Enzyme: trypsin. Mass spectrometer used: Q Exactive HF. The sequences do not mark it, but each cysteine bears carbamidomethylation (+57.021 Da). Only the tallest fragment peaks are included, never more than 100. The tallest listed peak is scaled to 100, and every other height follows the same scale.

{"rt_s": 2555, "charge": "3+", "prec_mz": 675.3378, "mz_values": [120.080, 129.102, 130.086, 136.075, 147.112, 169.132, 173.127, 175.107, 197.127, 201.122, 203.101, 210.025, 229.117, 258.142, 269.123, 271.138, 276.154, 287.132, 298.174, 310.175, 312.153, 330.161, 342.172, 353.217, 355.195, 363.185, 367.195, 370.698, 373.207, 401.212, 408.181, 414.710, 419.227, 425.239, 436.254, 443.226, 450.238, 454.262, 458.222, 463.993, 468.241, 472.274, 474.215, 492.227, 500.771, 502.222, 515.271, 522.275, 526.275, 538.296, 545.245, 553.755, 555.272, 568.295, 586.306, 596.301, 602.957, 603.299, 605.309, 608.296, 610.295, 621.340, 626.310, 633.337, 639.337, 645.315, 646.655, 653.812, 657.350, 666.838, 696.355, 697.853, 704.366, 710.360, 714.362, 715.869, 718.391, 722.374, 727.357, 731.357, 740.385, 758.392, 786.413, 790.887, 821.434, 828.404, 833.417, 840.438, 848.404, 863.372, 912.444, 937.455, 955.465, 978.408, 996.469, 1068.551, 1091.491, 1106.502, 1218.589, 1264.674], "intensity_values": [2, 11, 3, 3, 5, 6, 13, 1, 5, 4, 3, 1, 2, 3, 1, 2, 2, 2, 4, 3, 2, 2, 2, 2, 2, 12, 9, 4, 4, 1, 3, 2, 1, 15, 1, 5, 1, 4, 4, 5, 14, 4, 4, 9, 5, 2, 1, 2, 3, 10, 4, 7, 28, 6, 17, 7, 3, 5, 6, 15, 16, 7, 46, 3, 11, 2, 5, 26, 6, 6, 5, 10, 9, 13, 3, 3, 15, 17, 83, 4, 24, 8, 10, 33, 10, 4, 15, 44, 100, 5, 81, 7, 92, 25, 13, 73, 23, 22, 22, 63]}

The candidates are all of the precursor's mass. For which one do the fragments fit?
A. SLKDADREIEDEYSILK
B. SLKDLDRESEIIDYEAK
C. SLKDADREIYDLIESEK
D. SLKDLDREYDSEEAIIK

Choice C (SLKDADREIYDLIESEK).

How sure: 99%
Explained peaks: y1-18 at 129.102 | y1-17 at 130.086 | immonium Y at 136.075 | y1 at 147.112 | a2 at 173.127 | b2 at 201.122 | b5^2+ at 258.142 | y2 at 276.154 | internal IES-18 at 312.153 | internal IES at 330.161 | y3 at 363.185 | b8^2+ at 458.222 | y4-18 at 474.215 | y4 at 492.227 | b5 at 515.271 | b10^2+ at 596.301 | y5 at 605.309 | b11^2+ at 653.812 | y11^2+ at 697.853 | b12^2+ at 710.360 | y6 at 718.391 | b13-17^2+ at 758.392 | b7 at 786.413 | y13^2+ at 790.887 | y7 at 833.417 | y14^2+ at 848.404 | y15^2+ at 912.444 | y8 at 996.469